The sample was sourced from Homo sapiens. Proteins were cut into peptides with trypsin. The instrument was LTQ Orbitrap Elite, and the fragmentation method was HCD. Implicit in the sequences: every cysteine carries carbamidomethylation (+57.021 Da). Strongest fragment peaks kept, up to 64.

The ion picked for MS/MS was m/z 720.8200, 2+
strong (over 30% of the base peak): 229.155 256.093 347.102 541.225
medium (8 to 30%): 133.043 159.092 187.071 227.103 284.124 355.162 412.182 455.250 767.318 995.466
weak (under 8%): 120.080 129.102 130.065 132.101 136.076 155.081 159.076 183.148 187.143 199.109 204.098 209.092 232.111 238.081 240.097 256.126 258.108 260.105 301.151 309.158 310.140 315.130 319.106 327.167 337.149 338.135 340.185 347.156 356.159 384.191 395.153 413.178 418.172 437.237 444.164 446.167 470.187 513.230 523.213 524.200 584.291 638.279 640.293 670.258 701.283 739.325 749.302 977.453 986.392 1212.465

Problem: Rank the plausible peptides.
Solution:
1) GECVPGEQEPEPI, firm, 99%

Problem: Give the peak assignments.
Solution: {"229.155": "y2", "347.102": "b3", "541.225": "int. PGEQE", "995.466": "y9", "133.043": "immonium C(cam)", "355.162": "int. QEP", "284.124": "int. PGE", "412.182": "int. PGEQ", "187.071": "b2", "455.250": "y4", "227.103": "int. EP", "232.111": "int. CV-CO", "638.279": "int. PGEQEP", "159.076": "a2", "319.106": "a3", "258.108": "int. EQ", "986.392": "b9", "437.237": "y4-H2O", "977.453": "y9-H2O", "240.097": "int. EQ-H2O", "446.167": "b4", "315.130": "int. GEQ", "418.172": "a4", "209.092": "int. EP-H2O", "132.101": "y1", "337.149": "int. QEP-H2O", "260.105": "int. CV", "155.081": "int. PG", "340.185": "y3-H2O", "199.109": "int. EP-CO", "1212.465": "b11", "584.291": "y5"}

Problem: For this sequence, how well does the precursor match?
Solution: Referenced to the computed m/z of 720.8192, the error is +1.1 ppm.